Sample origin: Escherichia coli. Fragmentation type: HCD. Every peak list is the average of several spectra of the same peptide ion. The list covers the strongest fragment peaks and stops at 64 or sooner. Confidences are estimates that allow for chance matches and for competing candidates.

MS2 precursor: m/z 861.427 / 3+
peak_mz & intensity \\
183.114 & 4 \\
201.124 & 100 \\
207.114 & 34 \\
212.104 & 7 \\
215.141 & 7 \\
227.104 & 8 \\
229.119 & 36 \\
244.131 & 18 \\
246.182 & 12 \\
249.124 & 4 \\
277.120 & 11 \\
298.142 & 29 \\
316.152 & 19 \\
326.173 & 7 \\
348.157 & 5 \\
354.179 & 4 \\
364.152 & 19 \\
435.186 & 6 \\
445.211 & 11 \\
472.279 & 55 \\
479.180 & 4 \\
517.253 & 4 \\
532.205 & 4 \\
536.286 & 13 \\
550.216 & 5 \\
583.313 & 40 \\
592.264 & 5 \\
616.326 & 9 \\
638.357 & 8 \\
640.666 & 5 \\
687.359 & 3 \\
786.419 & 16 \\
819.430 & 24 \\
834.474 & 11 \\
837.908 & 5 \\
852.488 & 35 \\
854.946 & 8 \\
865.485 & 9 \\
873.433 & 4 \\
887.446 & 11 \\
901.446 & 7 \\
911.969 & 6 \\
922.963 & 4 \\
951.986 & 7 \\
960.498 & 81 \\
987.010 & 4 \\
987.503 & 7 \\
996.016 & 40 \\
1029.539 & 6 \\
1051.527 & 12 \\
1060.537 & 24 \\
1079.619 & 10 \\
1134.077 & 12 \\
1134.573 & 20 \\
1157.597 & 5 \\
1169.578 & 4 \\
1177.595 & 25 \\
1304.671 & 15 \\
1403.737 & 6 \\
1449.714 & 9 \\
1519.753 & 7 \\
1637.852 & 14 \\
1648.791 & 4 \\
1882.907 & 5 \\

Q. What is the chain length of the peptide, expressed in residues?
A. 22 residues in total.

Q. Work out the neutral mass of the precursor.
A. 2581.259 Da, the result of (m/z minus 1.00728) times 3.

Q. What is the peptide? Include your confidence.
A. DISFEAPNAPHVFQKDWQPEVK
Est. probability: 0.99

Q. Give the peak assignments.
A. 201.124 a2 | 212.104 internal PN | 227.104 internal PE | 229.119 b2 | 244.131 internal KD | 246.182 y2 | 249.124 internal FE-CO | 277.120 internal FE | 298.142 b3-H2O | 316.152 b3 | 326.173 internal PEV | 348.157 internal FEA | 354.179 internal APNA | 364.152 internal SFE | 435.186 internal SFEA | 445.211 b4-H2O | 472.279 y4 | 517.253 internal PNAPH | 583.313 y5-NH3 | 592.264 b5 | 616.326 internal PNAPHV | 786.419 y6 | 819.430 y13++ | 854.946 y14++ | 901.446 y7 | 911.969 y15++ | 951.986 y16-NH3++ | 960.498 y16++ | 987.010 y17-H2O++ | 987.503 y17-NH3++ | 996.016 y17++ | 1029.539 y8 | 1051.527 y18-H2O++ | 1060.537 y18++ | 1134.077 y19++ | 1134.573 y19++ isotope | 1157.597 y9 | 1177.595 y20++ | 1304.671 y10 | 1403.737 y11 | 1637.852 y13

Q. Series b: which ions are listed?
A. b2, b3 and b5.

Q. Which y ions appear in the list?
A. y2, y4, y6, y7, y8, y9, y10, y11, y13, y14, y15, y16, y17, y18, y19 and y20.